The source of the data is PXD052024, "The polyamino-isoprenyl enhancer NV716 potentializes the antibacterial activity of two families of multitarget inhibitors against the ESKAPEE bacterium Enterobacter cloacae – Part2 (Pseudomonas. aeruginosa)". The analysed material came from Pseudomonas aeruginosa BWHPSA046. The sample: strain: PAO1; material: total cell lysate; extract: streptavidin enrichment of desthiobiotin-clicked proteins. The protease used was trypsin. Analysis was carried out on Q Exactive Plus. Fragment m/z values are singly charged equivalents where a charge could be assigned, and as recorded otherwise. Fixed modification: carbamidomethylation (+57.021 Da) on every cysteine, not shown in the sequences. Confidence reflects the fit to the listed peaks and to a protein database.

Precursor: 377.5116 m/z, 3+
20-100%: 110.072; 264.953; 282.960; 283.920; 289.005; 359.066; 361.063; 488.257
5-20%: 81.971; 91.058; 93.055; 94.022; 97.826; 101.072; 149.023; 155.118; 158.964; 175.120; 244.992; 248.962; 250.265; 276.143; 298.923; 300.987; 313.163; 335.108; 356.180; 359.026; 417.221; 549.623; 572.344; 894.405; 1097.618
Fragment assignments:
y1 +R	175.120
y3 +NQ	417.221
y4 +A	488.257
y5^2 +H	313.163
parent-CH4SO^3	356.180
Imm-Q	101.072
Imm-H	110.072
Candidate sequences:
#1 MVQM[Oxidation]HANQR (uncertain, 55%)
#2 M[Oxidation]VQMHANQR (uncertain, 40%)